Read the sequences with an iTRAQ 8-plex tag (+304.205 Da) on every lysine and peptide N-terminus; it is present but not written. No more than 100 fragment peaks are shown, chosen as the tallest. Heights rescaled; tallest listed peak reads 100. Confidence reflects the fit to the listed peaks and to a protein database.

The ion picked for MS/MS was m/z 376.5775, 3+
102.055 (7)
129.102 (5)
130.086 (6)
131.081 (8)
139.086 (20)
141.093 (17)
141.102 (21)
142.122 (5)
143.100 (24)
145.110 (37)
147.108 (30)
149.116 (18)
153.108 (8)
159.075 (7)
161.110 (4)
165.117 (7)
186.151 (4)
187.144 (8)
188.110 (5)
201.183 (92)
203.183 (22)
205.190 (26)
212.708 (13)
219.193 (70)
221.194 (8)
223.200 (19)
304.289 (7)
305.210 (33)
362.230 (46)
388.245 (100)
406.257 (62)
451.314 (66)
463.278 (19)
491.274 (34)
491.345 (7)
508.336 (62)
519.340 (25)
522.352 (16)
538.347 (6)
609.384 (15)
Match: TLLALHR, probability 80%; else another sequence or form, probability 20%
Measured neutral mass: 1126.711 Da
Ion assignments: 609.384: y5, 406.257: b1, 519.340: b2, 491.345: a2

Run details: The sample originates from Acanthochromis polyacanthus. Cleavage enzyme: trypsin. Which instrument? Q Exactive HF.